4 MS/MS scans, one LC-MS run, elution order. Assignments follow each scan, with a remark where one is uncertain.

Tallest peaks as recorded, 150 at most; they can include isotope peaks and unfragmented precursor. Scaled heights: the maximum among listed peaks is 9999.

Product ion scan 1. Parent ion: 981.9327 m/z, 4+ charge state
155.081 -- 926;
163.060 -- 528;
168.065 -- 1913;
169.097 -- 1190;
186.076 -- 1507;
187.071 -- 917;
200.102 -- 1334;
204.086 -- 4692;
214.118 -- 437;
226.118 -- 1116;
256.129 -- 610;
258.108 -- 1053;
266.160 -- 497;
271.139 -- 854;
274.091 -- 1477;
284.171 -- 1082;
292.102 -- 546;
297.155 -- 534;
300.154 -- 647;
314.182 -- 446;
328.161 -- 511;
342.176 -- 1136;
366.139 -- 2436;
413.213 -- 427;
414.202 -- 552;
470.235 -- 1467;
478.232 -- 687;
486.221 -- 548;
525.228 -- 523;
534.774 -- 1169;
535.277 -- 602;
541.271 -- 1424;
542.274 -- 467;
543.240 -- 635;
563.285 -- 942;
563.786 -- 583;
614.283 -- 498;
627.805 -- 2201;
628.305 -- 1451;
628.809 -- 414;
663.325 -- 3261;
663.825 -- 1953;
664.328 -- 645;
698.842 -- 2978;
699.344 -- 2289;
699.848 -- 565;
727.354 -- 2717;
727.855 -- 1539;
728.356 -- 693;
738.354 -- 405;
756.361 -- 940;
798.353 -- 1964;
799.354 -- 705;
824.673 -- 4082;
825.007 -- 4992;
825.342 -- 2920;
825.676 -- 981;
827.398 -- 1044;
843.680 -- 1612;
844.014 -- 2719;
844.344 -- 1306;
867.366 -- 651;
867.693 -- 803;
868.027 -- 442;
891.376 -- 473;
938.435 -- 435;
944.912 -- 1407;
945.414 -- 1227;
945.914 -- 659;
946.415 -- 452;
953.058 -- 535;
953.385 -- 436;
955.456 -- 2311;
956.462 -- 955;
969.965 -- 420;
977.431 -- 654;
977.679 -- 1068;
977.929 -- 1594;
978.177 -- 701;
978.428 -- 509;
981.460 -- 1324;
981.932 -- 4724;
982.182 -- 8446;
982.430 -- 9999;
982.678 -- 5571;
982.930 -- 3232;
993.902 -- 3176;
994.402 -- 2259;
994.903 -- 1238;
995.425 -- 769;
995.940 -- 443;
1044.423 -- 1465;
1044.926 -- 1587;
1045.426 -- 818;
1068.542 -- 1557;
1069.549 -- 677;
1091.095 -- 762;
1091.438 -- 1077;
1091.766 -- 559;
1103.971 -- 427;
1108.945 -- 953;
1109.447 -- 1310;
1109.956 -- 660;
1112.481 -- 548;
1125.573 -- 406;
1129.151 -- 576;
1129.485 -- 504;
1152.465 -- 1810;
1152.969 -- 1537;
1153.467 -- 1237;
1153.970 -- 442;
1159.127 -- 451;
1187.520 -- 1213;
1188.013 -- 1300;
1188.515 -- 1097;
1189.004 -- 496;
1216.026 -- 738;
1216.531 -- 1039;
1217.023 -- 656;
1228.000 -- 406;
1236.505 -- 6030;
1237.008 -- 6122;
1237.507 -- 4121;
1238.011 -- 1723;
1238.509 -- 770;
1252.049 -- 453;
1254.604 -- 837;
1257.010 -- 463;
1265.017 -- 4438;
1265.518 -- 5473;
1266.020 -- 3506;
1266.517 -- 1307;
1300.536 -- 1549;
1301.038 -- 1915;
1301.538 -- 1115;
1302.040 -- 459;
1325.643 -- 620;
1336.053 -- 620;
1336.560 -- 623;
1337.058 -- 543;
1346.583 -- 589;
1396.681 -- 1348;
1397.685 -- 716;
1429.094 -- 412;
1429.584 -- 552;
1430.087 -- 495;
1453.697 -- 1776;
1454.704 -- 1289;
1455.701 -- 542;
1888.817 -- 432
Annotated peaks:
m/z 284.171: y2
m/z 413.213: y3
m/z 798.353: y6
m/z 993.902: y18++
m/z 1044.423: y19++
m/z 1108.945: y20++
m/z 1152.465: y21++
m/z 1236.505: y23++
m/z 824.673: y23+++
m/z 1265.017: y24++
m/z 843.680: y24+++
m/z 1300.536: y25++
m/z 867.366: y25+++
m/z 1336.053: y26++
m/z 1429.094: y28++
m/z 953.058: y28+++
m/z 946.415: y38++++
m/z 214.118: b3
m/z 271.139: b4
m/z 342.176: b5
m/z 470.235: b6
m/z 541.271: b7
m/z 756.361: b9
m/z 827.398: b10
m/z 955.456: b11
m/z 1068.542: b12
m/z 1254.604: b14
m/z 1325.643: b15
m/z 1396.681: b16
m/z 1453.697: b17
m/z 266.160: y2-H2O
m/z 1112.481: y10-H3PO4
m/z 1346.583: y12-H3PO4
m/z 1888.817: y18-H3PO4
m/z 944.912: y18-H3PO4++
m/z 1187.520: y23-H3PO4++
m/z 1216.026: y24-H3PO4++
m/z 738.354: b9-H2O
m/z 938.435: b11-NH3
m/z 314.182: a5
m/z 977.431: precursor-H2O++++
m/z 977.679: precursor-NH3++++
m/z 981.932: precursor++++
m/z 155.081: GP internal
m/z 169.097: PA internal
m/z 187.071: GE internal
m/z 200.102: AQ internal
m/z 226.118: AGP internal
m/z 256.129: PAS internal
m/z 258.108: QE internal
m/z 297.155: AAGP internal
m/z 300.154: LGE internal
m/z 328.161: QAQ internal
m/z 486.221: PASET internal
m/z 543.240: PAGTES internal
m/z 542.274: b7 isotope
m/z 799.354: y6 isotope
m/z 825.007: y23+++ isotope
m/z 825.342: y23+++ 2nd isotope
m/z 825.676: y23+++ 3rd isotope
m/z 844.014: y24+++ isotope
m/z 844.344: y24+++ 2nd isotope
m/z 867.693: y25+++ isotope
m/z 868.027: y25+++ 2nd isotope
m/z 945.414: y18-H3PO4++ isotope
m/z 945.914: y18-H3PO4++ 2nd isotope
m/z 953.385: y28+++ isotope
m/z 956.462: b11 isotope
m/z 977.929: precursor-NH3++++ isotope
m/z 978.177: precursor-NH3++++ 2nd isotope
m/z 978.428: precursor-NH3++++ 3rd isotope
m/z 982.182: precursor++++ isotope
m/z 982.430: precursor++++ 2nd isotope
m/z 982.678: precursor++++ 3rd isotope
m/z 994.402: y18++ isotope
m/z 994.903: y18++ 2nd isotope
m/z 1044.926: y19++ isotope
m/z 1045.426: y19++ 2nd isotope
m/z 1069.549: b12 isotope
m/z 1109.447: y20++ isotope
m/z 1109.956: y20++ 2nd isotope
m/z 1152.969: y21++ isotope
m/z 1153.467: y21++ 2nd isotope
m/z 1153.970: y21++ 3rd isotope
m/z 1188.013: y23-H3PO4++ isotope
m/z 1188.515: y23-H3PO4++ 2nd isotope
m/z 1216.531: y24-H3PO4++ isotope
m/z 1217.023: y24-H3PO4++ 2nd isotope
m/z 1237.008: y23++ isotope
m/z 1237.507: y23++ 2nd isotope
m/z 1238.011: y23++ 3rd isotope
m/z 1265.518: y24++ isotope
m/z 1266.020: y24++ 2nd isotope
m/z 1266.517: y24++ 3rd isotope
m/z 1301.038: y25++ isotope
m/z 1301.538: y25++ 2nd isotope
m/z 1302.040: y25++ 3rd isotope
m/z 1336.560: y26++ isotope
m/z 1337.058: y26++ 2nd isotope
m/z 1397.685: b16 isotope
m/z 1429.584: y28++ isotope
m/z 1430.087: y28++ 2nd isotope
m/z 1454.704: b17 isotope
m/z 1455.701: b17 2nd isotope
Best hit: AAAGAQASQAQLGEAAGPASETPAGTESPHSSAS(+79.97)PC(+57.02)QEHK
ID confidence: 80%
Not ruled out: AAAGAQASQAQLGEAAGPASETPAGTESPHSS(+79.97)ASPC(+57.02)QEHK (5%); AAAGAQASQAQLGEAAGPASETPAGTESPHS(+79.97)SASPC(+57.02)QEHK (5%)

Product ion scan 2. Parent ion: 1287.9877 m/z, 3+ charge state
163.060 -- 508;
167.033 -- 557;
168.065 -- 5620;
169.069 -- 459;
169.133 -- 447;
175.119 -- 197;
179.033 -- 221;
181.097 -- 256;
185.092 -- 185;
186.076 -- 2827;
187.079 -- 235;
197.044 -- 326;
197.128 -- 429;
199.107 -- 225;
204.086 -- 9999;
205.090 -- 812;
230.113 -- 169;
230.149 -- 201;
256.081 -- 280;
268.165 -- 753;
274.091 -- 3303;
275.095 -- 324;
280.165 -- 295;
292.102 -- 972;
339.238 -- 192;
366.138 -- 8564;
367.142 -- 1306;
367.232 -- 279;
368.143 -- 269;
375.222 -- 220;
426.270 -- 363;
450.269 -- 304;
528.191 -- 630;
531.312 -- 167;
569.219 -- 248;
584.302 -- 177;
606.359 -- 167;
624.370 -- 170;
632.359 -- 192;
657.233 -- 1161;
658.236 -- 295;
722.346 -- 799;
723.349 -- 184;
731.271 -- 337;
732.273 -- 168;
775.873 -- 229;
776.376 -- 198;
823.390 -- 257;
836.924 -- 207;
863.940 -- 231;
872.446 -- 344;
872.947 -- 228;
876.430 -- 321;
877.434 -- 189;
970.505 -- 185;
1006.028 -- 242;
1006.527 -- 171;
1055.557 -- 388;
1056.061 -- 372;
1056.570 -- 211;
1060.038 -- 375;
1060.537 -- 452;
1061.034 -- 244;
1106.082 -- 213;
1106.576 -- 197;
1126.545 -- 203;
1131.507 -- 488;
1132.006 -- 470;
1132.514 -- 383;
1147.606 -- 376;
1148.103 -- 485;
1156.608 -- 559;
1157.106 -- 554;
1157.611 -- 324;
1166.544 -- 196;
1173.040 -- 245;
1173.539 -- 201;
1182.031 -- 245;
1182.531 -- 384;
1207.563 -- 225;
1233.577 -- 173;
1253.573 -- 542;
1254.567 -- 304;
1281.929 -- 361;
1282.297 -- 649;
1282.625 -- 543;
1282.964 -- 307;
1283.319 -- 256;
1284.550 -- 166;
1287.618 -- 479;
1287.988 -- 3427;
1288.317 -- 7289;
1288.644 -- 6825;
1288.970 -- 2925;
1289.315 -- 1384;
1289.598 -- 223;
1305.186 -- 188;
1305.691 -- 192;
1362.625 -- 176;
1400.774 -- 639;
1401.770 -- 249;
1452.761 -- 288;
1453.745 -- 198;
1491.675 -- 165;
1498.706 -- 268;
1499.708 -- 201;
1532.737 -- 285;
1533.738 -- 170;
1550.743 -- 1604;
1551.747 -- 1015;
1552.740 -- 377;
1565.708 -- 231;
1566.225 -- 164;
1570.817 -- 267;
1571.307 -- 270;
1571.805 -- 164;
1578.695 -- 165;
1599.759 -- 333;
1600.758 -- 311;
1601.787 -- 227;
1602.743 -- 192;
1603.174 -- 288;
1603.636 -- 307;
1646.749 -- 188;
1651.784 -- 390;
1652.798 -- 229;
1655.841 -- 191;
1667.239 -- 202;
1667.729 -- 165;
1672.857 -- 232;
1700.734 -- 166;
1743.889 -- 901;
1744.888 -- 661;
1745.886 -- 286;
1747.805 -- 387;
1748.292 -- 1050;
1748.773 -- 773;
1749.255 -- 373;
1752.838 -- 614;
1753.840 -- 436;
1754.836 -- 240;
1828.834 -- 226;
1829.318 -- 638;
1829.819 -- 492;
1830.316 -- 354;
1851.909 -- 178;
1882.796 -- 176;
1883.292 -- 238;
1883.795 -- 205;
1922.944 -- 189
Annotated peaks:
m/z 722.346: y6
m/z 823.390: y7
m/z 1166.544: y11
m/z 1253.573: y12
m/z 1550.743: y15
m/z 775.873: y15++
m/z 1651.784: y16
m/z 1752.838: y17
m/z 1851.909: y18
m/z 1922.944: y19
m/z 1060.038: y21++
m/z 1532.737: y31++
m/z 230.149: b2
m/z 1601.787: b16
m/z 1672.857: b17
m/z 836.924: b17++
m/z 1743.889: b18
m/z 872.446: b18++
m/z 970.505: b20++
m/z 1006.028: b21++
m/z 1055.557: b22++
m/z 1106.082: b23++
m/z 1156.608: b24++
m/z 1305.186: b27++
m/z 1570.817: b33++
m/z 339.238: y3-H2O
m/z 426.270: y4-H3PO4
m/z 624.370: y6-H3PO4
m/z 876.430: y8-H2O
m/z 1452.761: y15-H3PO4
m/z 1655.841: b17-NH3
m/z 863.940: b18-NH3++
m/z 1147.606: b24-H2O++
m/z 1282.297: precursor-NH3+++
m/z 1287.988: precursor+++
m/z 268.165: APV internal
m/z 367.232: PVAV internal
m/z 723.349: y6 isotope
m/z 776.376: y15++ isotope
m/z 872.947: b18++ isotope
m/z 877.434: y8-H2O isotope
m/z 1006.527: b21++ isotope
m/z 1056.061: b22++ isotope
m/z 1056.570: b22++ 2nd isotope
m/z 1060.537: y21++ isotope
m/z 1061.034: y21++ 2nd isotope
m/z 1106.576: b23++ isotope
m/z 1148.103: b24-H2O++ isotope
m/z 1157.106: b24++ isotope
m/z 1157.611: b24++ 2nd isotope
m/z 1254.567: y12 isotope
m/z 1282.625: precursor-NH3+++ isotope
m/z 1282.964: precursor-NH3+++ 2nd isotope
m/z 1288.317: precursor+++ isotope
m/z 1288.644: precursor+++ 2nd isotope
m/z 1288.970: precursor+++ 3rd isotope
m/z 1305.691: b27++ isotope
m/z 1551.747: y15 isotope
m/z 1552.740: y15 2nd isotope
m/z 1571.307: b33++ isotope
m/z 1571.805: b33++ 2nd isotope
m/z 1652.798: y16 isotope
m/z 1744.888: b18 isotope
m/z 1745.886: b18 2nd isotope
m/z 1753.840: y17 isotope
m/z 1754.836: y17 2nd isotope
Best hit: TKPLASVTNANTSSTQAAPVAVTTPTVSSGQATPTS(+79.97)PIK
ID confidence: 85%

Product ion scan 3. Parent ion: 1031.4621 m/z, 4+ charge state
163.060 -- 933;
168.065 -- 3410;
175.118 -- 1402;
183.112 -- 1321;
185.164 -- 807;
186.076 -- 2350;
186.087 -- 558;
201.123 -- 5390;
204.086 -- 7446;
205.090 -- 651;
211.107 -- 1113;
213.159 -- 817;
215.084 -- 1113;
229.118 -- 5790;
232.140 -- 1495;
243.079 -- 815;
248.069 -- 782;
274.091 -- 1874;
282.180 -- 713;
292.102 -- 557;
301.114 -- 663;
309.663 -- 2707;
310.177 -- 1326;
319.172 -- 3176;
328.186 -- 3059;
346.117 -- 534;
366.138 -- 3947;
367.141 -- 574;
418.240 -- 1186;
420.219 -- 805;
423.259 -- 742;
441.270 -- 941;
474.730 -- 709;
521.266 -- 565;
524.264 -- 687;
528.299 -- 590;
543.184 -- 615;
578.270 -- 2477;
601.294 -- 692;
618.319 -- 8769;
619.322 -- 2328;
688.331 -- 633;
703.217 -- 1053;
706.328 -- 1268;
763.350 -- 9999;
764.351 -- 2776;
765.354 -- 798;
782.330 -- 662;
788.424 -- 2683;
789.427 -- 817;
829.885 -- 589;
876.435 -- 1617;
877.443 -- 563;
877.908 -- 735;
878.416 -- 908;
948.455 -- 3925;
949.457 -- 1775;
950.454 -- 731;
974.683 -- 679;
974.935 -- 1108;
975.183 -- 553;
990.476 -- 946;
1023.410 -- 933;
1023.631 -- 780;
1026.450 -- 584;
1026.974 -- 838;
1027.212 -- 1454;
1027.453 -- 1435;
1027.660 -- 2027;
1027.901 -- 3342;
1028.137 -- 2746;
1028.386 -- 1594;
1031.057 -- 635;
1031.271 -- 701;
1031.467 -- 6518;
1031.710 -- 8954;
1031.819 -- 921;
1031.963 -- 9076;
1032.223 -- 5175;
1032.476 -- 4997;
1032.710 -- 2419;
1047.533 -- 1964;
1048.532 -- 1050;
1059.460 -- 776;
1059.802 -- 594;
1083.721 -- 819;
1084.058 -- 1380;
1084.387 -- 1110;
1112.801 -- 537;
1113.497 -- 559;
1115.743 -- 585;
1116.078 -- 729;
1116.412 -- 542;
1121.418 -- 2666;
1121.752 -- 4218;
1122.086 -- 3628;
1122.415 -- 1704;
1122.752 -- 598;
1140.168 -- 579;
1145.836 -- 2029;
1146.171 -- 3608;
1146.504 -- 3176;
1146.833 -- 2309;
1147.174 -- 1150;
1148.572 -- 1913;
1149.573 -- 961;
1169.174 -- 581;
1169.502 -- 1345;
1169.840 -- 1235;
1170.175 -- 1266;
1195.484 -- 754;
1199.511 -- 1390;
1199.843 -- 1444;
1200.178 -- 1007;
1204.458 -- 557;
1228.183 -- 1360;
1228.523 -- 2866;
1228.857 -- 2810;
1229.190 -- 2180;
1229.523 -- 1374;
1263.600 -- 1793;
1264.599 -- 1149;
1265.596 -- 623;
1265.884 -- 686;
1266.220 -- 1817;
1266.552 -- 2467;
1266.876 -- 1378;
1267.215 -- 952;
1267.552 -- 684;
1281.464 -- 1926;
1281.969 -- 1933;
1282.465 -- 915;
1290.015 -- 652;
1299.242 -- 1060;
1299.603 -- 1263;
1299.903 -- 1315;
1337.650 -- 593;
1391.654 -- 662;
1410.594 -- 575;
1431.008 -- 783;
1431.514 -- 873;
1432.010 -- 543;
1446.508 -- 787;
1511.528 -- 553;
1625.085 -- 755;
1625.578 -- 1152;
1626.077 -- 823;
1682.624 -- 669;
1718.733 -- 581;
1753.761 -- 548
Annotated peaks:
m/z 175.118: y1
m/z 420.219: y4
m/z 521.266: y5
m/z 618.319: y6
m/z 309.663: y6++
m/z 788.424: y8
m/z 948.455: y9
m/z 474.730: y9++
m/z 524.264: y10++
m/z 1148.572: y11
m/z 1263.600: y12
m/z 1391.654: y13
m/z 1145.836: y31+++
m/z 1228.183: y33+++
m/z 1265.884: y34+++
m/z 229.118: b2
m/z 328.186: b3
m/z 441.270: b4
m/z 528.299: b5
m/z 688.331: b6
m/z 1169.174: b31+++
m/z 601.294: y6-NH3
m/z 211.107: b2-H2O
m/z 310.177: b3-H2O
m/z 423.259: b4-H2O
m/z 201.123: a2
m/z 1027.212: precursor-NH3++++
m/z 619.322: y6 isotope
m/z 789.427: y8 isotope
m/z 949.457: y9 isotope
m/z 950.454: y9 2nd isotope
m/z 1146.171: y31+++ isotope
m/z 1146.504: y31+++ 2nd isotope
m/z 1146.833: y31+++ 3rd isotope
m/z 1149.573: y11 isotope
m/z 1169.502: b31+++ isotope
m/z 1169.840: b31+++ 2nd isotope
m/z 1170.175: b31+++ 3rd isotope
m/z 1228.523: y33+++ isotope
m/z 1228.857: y33+++ 2nd isotope
m/z 1229.190: y33+++ 3rd isotope
m/z 1264.599: y12 isotope
m/z 1265.596: y12 2nd isotope
m/z 1266.220: y34+++ isotope
m/z 1266.552: y34+++ 2nd isotope
m/z 1266.876: y34+++ 3rd isotope
Best hit: EVVLSC(+57.02)PN(+0.98)GGSLTHTYTHIESC(+57.02)QC(+57.02)QDTVC(+57.02)GLPTGTSR
ID confidence: 70%

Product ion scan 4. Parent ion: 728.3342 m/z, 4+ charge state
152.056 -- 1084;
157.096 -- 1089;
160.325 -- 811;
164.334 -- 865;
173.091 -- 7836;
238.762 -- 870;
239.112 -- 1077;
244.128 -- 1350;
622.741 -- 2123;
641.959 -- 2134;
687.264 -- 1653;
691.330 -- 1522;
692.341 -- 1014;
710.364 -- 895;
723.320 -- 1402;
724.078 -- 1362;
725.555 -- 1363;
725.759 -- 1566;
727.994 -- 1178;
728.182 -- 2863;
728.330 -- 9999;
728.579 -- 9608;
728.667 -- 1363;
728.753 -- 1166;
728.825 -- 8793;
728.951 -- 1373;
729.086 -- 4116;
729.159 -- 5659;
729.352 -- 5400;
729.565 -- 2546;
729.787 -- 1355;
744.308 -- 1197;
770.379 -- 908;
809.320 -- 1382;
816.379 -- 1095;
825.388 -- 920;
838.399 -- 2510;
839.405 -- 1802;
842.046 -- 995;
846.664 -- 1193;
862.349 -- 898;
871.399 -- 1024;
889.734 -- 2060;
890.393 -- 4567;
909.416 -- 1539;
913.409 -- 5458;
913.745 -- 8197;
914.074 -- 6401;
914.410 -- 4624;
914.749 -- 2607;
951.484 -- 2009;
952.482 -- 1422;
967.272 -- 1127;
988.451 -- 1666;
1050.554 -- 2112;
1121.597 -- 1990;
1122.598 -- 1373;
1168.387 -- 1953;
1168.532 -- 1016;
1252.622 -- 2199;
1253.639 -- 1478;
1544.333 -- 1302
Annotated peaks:
m/z 691.330: y5
m/z 838.399: y6
m/z 951.484: y7
m/z 1050.554: y8
m/z 1121.597: y9
m/z 1252.622: y10
m/z 889.734: y24+++
m/z 913.409: y25+++
m/z 173.091: b2
m/z 244.128: b3
m/z 724.078: precursor-NH3++++
m/z 728.330: precursor++++
m/z 239.112: HT internal
m/z 728.579: precursor++++ isotope
m/z 728.825: precursor++++ 2nd isotope
m/z 839.405: y6 isotope
m/z 913.745: y25+++ isotope
m/z 914.074: y25+++ 2nd isotope
m/z 914.410: y25+++ 3rd isotope
m/z 952.482: y7 isotope
m/z 1122.598: y9 isotope
Best hit: TAAGSGHPTSC(+57.02)C(+57.02)SAAEIMAVLFFHTMR
ID confidence: 90%

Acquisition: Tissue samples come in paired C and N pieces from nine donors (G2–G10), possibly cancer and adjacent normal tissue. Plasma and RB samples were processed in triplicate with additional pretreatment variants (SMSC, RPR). The digesting enzyme was trypsin. Dissociation method: HCD.